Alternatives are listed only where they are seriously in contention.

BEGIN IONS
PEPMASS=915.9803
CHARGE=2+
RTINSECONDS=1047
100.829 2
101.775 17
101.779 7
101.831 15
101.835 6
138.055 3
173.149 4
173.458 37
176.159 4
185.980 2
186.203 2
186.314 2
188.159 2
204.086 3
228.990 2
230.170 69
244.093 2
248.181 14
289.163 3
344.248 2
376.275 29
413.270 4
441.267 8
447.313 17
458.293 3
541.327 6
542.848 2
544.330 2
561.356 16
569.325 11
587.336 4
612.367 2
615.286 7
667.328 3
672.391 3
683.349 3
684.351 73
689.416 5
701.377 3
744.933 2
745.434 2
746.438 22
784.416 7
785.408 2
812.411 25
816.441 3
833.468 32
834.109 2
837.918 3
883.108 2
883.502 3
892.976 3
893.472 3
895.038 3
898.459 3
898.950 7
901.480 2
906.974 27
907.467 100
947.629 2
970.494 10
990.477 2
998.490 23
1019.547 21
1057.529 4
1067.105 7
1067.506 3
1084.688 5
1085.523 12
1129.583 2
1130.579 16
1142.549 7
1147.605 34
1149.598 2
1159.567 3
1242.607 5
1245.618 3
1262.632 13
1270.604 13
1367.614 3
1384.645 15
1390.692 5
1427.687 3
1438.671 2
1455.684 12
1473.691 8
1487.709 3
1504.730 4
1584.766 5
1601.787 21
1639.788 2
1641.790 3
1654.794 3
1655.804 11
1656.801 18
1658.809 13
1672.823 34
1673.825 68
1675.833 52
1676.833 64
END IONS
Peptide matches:
1. [+229.1629]-PNQDQWSGQNAK[+229.1629]: 99%
Mods: a TMT 6/10/11-plex tag on the N-terminus and a TMT 6/10/11-plex tag on K12
Molecular formula: C73[13C]8H125N21[15N]2O25
Monoisotopic mass: 1829.9426 Da
Error: +1.9 ppm
Matched intensity: 57%
Protein: Semenogelin-2 (SEMG2, Q02383)
Order not shown by the fragments: none
Peak assignments: precursor-NH3 2+ at 907.467 | b4 at 684.351 | whole tag at 230.170 | y8 at 1147.605 | y6 at 833.468 | y1 at 376.275 | precursor-H2O 2+ at 906.974 | b5 at 812.411 | b6 at 998.490 | y5 at 746.438 | y7 at 1019.547 | y2 at 447.313 | y8-NH3 at 1130.579 | y3 at 561.356 | b10 at 1384.645 | y9 at 1262.632 | b9 at 1270.604 | b11 at 1455.684 | b7 at 1085.523 | b3 at 569.325 | a6 at 970.494 | b2 at 441.267 | b8 at 1142.549 | a5 at 784.416 | a3 at 541.327 | a9 at 1242.607 | y10 at 1390.692 | y4 at 689.416 | a2 at 413.270 | y11 at 1504.730 | a7 at 1057.529 | y4-NH3 at 672.391 | a11 at 1427.687 | y9-NH3 at 1245.618 | y6-NH3 at 816.441 | y11-NH3 at 1487.709 | b7-H2O at 1067.506 | b10-NH3 at 1367.614 | b4-NH3 at 667.328 | int QD at 244.093 | y3-NH3 at 544.330

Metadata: The origin of the sample is Homo sapiens. Experimental condition: material: sperm from semen; clinical group: normal. Protein cleavage by trypsin. Recorded with HCD fragmentation (instrument: Orbitrap Fusion).